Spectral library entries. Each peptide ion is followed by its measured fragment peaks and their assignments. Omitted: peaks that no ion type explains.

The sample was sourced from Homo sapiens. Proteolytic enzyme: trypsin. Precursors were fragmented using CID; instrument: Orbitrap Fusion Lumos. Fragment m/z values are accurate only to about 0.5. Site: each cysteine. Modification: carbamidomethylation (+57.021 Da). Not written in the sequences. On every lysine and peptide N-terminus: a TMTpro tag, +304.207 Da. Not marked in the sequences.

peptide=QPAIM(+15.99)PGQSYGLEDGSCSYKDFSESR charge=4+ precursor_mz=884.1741
357.87 / 0.124 b4^2
431.38 / 0.177 b5^2
433.33 / 0.277 b1
478.33 / 0.066 y4
601.38 / 0.243 b3
615.88 / 0.098 b9^2
625.32 / 0.083 y5
714.57 / 0.332 b4 or y16^3
725.90 / 0.092 b11^2
740.42 / 0.082 y6
792.00 / 0.142 y10^2 or y18-18^3
835.50 / 0.073 y11^2
861.59 / 1.000 b5
862.58 / 0.360 b5 iso1
863.99 / 0.323 y12^2
921.45 / 0.134 y13^2
941.00 / 0.291 y22^3
941.53 / 0.171 b6-17
978.69 / 0.228 y23^3
986.03 / 0.333 y14^2
1042.66 / 0.074 y15^2
1071.06 / 0.298 y16^2
1143.65 / 0.057 b8
1152.52 / 0.233 y17^2
1196.13 / 0.186 y18^2
1328.20 / 0.124 y21-18^2
1337.16 / 0.731 y21^2
1410.67 / 0.053 y22^2
Match probability: 99%

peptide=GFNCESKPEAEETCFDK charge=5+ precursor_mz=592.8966
357.28 / 0.171 y3^2
451.33 / 0.471 y1
452.31 / 0.060 y1 iso1
566.39 / 0.314 y2
623.31 / 0.111 b3
713.38 / 0.084 y3
716.46 / 0.478 b7^2
716.93 / 0.459 y9^2
765.36 / 1.000 y10^2 or b8^2
Match probability: 99%